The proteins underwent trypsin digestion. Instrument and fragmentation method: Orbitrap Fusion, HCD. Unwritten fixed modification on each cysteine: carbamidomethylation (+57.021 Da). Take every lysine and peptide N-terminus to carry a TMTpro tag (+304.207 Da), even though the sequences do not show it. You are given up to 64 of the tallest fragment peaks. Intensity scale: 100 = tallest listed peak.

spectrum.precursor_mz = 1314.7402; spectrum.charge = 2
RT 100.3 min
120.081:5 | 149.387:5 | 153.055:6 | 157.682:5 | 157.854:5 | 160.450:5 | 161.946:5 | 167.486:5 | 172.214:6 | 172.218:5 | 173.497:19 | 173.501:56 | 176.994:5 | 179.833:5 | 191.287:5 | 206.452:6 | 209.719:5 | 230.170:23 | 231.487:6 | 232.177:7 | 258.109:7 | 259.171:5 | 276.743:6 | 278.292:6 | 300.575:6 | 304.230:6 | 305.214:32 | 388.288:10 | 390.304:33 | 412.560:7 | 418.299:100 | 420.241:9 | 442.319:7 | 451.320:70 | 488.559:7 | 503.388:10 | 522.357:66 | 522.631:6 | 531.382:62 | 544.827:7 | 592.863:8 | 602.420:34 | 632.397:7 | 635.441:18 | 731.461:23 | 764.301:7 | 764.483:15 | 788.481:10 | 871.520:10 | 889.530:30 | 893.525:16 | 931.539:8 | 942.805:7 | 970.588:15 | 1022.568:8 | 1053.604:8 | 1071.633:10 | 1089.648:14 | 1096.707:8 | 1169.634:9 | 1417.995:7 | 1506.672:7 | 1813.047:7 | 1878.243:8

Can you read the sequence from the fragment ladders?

The precursor ion (m/z 1314.7402, charge 2+) has a neutral mass of 2627.466 Da.

For the y series, read from the C-terminus and start from water plus a proton (19.018):
y1 451.320: +432.302 = K(+304.21)
y2 522.357: +71.037 = A
y3 635.441: +113.084 = L/I
y4 764.483: +129.042 = E
y5 893.525: +129.042 = E
y6 1022.568: +129.043 = E
y7 1169.634: +147.066 = F
End of the y ladder to MH+: 1458.84 = a stretch of undetermined residues

b ladder from the N-terminus, baseline proton = 1.007:
b1 418.299: +417.292 = L/I with the terminal +304.21
b2 531.382: +113.083 = L/I
b3 602.420: +71.038 = A
b4 731.461: +129.041 = E
b5 788.481: +57.020 = G
b6 889.530: +101.049 = T
b8 1089.648: +200.118 = possibly L/I + S, or T + V (order not shown)

Across the two ladders, b 1089.648 to the complement of y 1169.634: 370.20 = a stretch of undetermined residues

What the steps support is LLAEGT(200.118 Da)(370.20 Da)FEEELAK; they leave the rest open. Read L as L or I.

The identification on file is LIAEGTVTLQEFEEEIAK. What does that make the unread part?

200.118 Da is VT, whose residues add up to 200.116.
370.20 Da is LQE, whose residues add up to 370.185.
Whole peptide: calculated 2627.455 Da, measured 2627.466.

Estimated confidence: 99%
Peak annotations: 120.081 -> Imm-F; 258.109 -> int QE; 305.214 -> whole tag; 390.304 -> a1; 418.299 -> b1; 451.320 -> y1; 503.388 -> a2; 522.357 -> y2; 531.382 -> b2; 602.420 -> b3; 635.441 -> y3; 731.461 -> b4; 764.483 -> y4; 788.481 -> b5; 871.520 -> b6-H2O; 889.530 -> b6; 893.525 -> y5; 970.588 -> b7-H2O; 1022.568 -> y6; 1071.633 -> b8-H2O; 1089.648 -> b8; 1169.634 -> y7